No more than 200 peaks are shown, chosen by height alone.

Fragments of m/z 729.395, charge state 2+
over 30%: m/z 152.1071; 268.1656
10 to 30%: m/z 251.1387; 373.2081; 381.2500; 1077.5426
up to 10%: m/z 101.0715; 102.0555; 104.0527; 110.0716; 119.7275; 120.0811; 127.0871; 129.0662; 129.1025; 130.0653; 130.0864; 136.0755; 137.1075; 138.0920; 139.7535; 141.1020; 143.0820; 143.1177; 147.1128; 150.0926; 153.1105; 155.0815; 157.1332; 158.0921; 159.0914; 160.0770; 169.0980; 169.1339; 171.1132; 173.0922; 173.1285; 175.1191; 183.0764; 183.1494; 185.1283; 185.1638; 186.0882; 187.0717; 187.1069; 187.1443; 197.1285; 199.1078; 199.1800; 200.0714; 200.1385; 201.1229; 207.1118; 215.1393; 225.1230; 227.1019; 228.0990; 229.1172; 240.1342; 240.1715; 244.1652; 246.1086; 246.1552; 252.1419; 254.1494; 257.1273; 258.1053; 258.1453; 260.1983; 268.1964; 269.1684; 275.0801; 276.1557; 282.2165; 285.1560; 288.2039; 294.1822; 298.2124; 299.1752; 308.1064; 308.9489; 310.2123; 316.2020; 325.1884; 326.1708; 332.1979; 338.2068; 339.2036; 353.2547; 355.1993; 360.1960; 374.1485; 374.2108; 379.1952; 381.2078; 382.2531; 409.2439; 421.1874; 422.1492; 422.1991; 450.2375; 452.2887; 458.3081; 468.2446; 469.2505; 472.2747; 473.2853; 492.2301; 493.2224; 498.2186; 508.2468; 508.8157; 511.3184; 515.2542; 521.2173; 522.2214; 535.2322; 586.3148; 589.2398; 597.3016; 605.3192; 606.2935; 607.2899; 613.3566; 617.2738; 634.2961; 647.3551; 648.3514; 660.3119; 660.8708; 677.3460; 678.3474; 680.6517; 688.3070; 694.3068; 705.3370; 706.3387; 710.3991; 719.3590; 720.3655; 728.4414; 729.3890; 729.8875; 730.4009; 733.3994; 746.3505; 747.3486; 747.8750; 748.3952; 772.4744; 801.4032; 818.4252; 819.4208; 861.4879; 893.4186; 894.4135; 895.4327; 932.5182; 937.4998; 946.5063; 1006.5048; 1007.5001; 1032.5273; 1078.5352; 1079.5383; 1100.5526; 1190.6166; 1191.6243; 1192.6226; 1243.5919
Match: AK[+68.0262]IALFC[+57.0215]NVPEK 99%
Chemical formula: C67H108N16O18S; Explained intensity: 48%; Bonds covered: 10 of 11; Protein: CTP synthase (pyrG, P0A7E7); Location: 222-233; Precursor neutral mass: 1456.775 Da; Order not shown by the fragments: A1-K2
Fragment annotation:
102.0555  E immonium
120.0811  F immonium
129.1025  y1-H2O
130.0864  y1-NH3
147.1128  y1
157.1332  int. IA-CO
169.1339  int. VP-CO
185.1283  int. IA
197.1285  int. VP
199.1078  int. PE-CO
227.1019  int. PE
240.1715  a2
251.1387  b2-NH3
252.1419  b2-NH3 isotope
258.1453  y2-H2O
268.1656  b2
269.1684  b2 isotope
275.0801  int. C[+57.0215]N
276.1557  y2
282.2165  int. K[+68.0262]I-CO
298.2124  int. IAL
308.1064  int. FC[+57.0215]
310.2123  int. K[+68.0262]I
326.1708  int. VPE
332.1979  int. ALF
353.2547  a3
355.1993  y3-H2O
373.2081  y3
374.1485  int. C[+57.0215]NV
374.2108  y3 isotope
381.2500  b3
382.2531  b3 isotope
421.1874  int. LFC[+57.0215]
422.1492  int. FC[+57.0215]N
452.2887  b4
472.2747  y4
492.2301  int. ALFC[+57.0215]
521.2173  int. FC[+57.0215]NV
522.2214  int. FC[+57.0215]NV isotope
535.2322  int. LFC[+57.0215]N
586.3148  y5
746.3505  y6
747.3486  y6 isotope
893.4186  y7
1006.5048  y8
1007.5001  y8 isotope
1077.5426  y9
1190.6166  y10
1191.6243  y10 isotope
1192.6226  y10 2nd isotope

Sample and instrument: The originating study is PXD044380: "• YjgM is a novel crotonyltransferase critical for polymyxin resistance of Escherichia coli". The material is from Escherichia coli. The sample: material: whole-cell protein; genotype: wild type; extract: crotonyl-lysine peptide enrichment. The peptides result from digestion with trypsin. Fragmentation by HCD; spectra measured on Q Exactive.